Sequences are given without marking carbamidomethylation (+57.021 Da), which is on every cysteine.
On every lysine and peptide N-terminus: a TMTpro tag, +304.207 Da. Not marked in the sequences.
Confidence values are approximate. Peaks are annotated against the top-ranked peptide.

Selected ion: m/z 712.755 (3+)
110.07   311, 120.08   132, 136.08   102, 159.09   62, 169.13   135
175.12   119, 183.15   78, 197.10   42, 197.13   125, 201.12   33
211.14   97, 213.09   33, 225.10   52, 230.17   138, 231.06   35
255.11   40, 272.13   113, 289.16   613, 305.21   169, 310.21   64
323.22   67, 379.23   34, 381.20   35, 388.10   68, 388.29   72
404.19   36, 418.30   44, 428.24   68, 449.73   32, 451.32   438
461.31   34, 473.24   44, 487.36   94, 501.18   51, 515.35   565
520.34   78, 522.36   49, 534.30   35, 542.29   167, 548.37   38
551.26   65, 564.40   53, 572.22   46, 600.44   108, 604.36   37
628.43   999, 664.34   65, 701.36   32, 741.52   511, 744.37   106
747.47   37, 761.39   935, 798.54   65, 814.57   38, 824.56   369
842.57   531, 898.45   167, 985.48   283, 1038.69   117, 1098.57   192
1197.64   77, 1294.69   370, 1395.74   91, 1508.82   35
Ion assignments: 175.12 is y1 +R, 289.16 is y2 +N, 404.19 is y3 +D, 551.26 is y4 +F, 664.34 is y5 +I, 761.39 is y6 +P, 381.20 is y6++, 898.45 is y7 +H, 449.73 is y7++, 985.48 is y8 +S, 1098.57 is y9 +L, 1197.64 is y10 +V, 1294.69 is y11 +P, 1395.74 is y12 +T, 1508.82 is y13 +L, 515.35 is b2 +PL, 628.43 is b3 +L, 741.52 is b4 +L, 842.57 is b5 +T, 1038.69 is b7 +PV, 272.13 is y2-NH3, 744.37 is y6-NH3, 824.56 is b5-H2O, 487.36 is a2, 600.44 is a3, 814.57 is a5, 169.13 is int(PV-CO), 183.15 is int(PI-CO), 197.10 is int(SH-CO), 197.13 is int(PV), 201.12 is int(LS), 211.14 is int(PI), 225.10 is int(SH), 310.21 is int(PVL), 473.24 is int(PIFD), 534.30 is int(PVLSH), 110.07 is H immonium, 120.08 is F immonium, 305.21 is intact tag
Best hit: PLLLTPVLSHPIFDNR
Reliability: 99%
Calculated monoisotopic mass: 2135.2428 Da
Bonds covered: 14 of 15
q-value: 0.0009
Taxon: Mus musculus
Residues whose order the peaks leave open: P1-L2

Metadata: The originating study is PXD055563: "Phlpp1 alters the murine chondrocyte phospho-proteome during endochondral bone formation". Species: Mus musculus. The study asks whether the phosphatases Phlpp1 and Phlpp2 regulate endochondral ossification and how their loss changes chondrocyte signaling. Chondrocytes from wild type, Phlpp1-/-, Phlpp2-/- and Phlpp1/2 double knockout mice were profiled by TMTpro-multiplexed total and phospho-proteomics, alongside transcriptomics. Recorded for this sample: material: chondrocytes; extract: total protein (unenriched); fraction: 05. The protease here was trypsin. MS instrument: Orbitrap Fusion Lumos.